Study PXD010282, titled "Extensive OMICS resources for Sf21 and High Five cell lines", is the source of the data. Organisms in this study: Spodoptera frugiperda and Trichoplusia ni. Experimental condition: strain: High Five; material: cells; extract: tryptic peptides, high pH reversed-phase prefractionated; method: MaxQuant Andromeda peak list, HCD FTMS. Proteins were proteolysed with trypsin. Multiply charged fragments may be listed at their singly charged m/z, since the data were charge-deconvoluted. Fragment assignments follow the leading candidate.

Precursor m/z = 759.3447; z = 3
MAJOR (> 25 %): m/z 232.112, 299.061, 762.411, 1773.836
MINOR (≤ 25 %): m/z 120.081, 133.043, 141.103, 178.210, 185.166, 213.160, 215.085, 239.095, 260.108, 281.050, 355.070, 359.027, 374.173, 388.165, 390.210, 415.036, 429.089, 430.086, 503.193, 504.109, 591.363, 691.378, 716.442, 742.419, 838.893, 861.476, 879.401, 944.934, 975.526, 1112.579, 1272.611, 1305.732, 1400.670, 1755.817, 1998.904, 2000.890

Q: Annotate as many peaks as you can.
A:
| m/z | ion |
|---|---|
| 120.081 | Imm-F |
| 133.043 | a1 |
| 232.112 | a2 |
| 260.108 | b2 |
| 374.173 | internal-PFE |
| 388.165 | b3 |
| 390.210 | y3 |
| 503.193 | b4 |
| 691.378 | y6 |
| 762.411 | y7 |
| 838.893 | y14^2+ |
| 861.476 | y8 |
| 944.934 | y16^2+ |
| 975.526 | y9 |
| 1112.579 | y10 |
| 1272.611 | y11 |
| 1400.670 | y12 |
| 1755.817 | y15-H2O |
| 1773.836 | y15 |
| 1998.904 | y17-H2O |

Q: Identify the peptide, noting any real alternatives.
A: C(cam)VQDPFEQC(cam)HNVASTITNR (prob. 0.99)

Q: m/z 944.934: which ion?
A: m/z 944.934 is identified as y16^2+, representing the last 16 residues (DPFEQCHNVASTITNR), charge 2+.

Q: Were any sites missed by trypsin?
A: Zero.

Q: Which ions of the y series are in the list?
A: y3, y6, y7, y8, y9, y10, y11, y12, y14, y15 and y16.